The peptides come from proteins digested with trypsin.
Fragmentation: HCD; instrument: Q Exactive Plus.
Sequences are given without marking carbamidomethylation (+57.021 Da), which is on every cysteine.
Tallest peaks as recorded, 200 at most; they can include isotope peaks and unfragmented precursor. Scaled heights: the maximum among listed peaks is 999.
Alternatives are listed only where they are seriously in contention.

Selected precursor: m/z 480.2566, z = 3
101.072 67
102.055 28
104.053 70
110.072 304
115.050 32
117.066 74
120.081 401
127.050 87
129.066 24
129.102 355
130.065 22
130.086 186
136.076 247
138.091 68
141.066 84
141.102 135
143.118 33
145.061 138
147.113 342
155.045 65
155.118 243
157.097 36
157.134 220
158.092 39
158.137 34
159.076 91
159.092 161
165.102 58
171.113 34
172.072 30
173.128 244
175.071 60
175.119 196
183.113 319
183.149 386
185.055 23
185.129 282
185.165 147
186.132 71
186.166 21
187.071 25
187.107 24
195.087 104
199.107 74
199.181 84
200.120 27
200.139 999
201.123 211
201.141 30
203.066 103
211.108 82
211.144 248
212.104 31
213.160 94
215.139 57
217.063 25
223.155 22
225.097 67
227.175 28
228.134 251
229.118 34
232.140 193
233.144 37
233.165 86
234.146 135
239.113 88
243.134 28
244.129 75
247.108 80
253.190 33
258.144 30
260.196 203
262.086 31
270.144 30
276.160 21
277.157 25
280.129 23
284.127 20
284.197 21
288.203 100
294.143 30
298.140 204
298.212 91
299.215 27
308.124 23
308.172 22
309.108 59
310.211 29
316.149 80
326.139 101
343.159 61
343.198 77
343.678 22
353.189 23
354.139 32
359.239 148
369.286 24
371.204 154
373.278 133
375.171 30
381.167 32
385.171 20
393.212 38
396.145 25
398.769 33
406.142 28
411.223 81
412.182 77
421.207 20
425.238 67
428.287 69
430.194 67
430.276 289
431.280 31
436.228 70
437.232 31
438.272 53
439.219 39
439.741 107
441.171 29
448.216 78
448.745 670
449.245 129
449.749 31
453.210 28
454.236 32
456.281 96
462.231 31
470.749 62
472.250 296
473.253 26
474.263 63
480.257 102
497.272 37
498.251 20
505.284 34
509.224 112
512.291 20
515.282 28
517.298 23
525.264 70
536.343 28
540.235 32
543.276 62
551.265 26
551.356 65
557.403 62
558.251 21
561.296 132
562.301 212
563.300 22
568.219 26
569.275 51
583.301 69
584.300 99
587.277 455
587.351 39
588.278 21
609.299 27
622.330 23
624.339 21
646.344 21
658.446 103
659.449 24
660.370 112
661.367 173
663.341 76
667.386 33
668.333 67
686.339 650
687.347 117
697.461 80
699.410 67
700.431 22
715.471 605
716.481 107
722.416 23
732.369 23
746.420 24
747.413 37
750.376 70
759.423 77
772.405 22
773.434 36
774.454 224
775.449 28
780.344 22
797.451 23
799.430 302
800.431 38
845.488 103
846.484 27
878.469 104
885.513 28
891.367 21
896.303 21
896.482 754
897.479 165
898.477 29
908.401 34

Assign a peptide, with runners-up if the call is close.
NLDSLPLVDTHSK 0.99

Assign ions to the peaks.
110.072 -> imm. H | 129.102 -> y1-H2O | 130.086 -> y1-NH3 | 147.113 -> y1 | 200.139 -> a2 | 201.141 -> a2 M+1 | 211.108 -> b2-NH3 | 228.134 -> b2 | 234.146 -> y2 | 294.143 -> y5²⁺ | 298.140 -> internal-LDS-H2O | 310.211 -> internal-PLV | 316.149 -> internal-LDS | 326.139 -> b3-NH3 | 343.159 -> b3 | 343.678 -> y6²⁺ | 353.189 -> y3-H2O | 354.139 -> internal-DTH | 371.204 -> y3 | 412.182 -> b4-H2O | 425.238 -> internal-PLVD | 430.194 -> b4 | 439.741 -> y8-H2O²⁺ | 441.171 -> internal-DTHS | 448.745 -> y8²⁺ | 449.245 -> y8²⁺ M+1 | 449.749 -> y8²⁺ M+2 | 453.210 -> internal-VDTH | 454.236 -> y4-H2O | 472.250 -> y4 | 473.253 -> y4 M+1 | 480.257 -> parent³⁺ | 505.284 -> y9²⁺ | 515.282 -> a5 | 525.264 -> b5-H2O | 543.276 -> b5 | 587.277 -> y5 | 588.278 -> y5 M+1 | 663.341 -> internal-PLVDTH | 668.333 -> y6-H2O | 686.339 -> y6 | 687.347 -> y6 M+1 | 799.430 -> y7 | 800.431 -> y7 M+1 | 878.469 -> y8-H2O | 896.482 -> y8 | 897.479 -> y8 M+1 | 898.477 -> y8 M+2